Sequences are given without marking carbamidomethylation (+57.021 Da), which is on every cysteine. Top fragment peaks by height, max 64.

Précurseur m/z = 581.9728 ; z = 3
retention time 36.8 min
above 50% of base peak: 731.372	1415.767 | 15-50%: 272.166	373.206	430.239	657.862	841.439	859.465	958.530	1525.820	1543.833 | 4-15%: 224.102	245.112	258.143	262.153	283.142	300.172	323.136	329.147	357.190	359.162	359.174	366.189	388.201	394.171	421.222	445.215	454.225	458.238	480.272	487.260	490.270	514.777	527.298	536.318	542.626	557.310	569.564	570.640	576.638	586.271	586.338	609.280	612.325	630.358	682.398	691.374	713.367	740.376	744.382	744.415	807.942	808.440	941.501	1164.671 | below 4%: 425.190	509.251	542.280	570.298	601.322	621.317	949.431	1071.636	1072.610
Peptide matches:
  EAGATGWIVKPFNPEK [99%]
Molecular formula: C81H122N20O23; Theoretical neutral mass: 1742.8992 Da; Error: -1.5 ppm; Share of listed intensity explained: 63%; Source protein: Chemotaxis receiver domain protein cheYI (cheYI, A0A0H3C4N9); Protein's organism: Caulobacter vibrioides; Order taken from the database: G3-A4, G6-W7, P11-F12, P14-K16
Fragment annotation: 373.21 -> y(3), 487.26 -> y(4), 731.37 -> y(6), 366.19 -> y(6)++, 859.47 -> y(7), 430.24 -> y(7)++, 958.53 -> y(8), 1071.64 -> y(9), 536.32 -> y(9)++, 657.86 -> y(11)++, 1415.77 -> y(12), 1543.83 -> y(14), 807.94 -> y(15)++, 329.15 -> b(4), 258.14 -> y(2)-H2O, 713.37 -> y(6)-H2O, 357.19 -> y(6)-H2O++, 941.50 -> y(8)-NH3, 527.30 -> y(9)-H2O++, 1525.82 -> y(14)-H2O, 300.17 -> internal WI, 359.17 -> internal PFN, 458.24 -> internal TGWI

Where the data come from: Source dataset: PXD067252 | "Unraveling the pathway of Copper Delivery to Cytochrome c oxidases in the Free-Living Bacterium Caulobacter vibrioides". Organism(s): Caulobacter vibrioides NA1000. The sample: strain: NA1000; material: whole cells. Proteins were digested with trypsin. Data were collected on timsTOF Pro.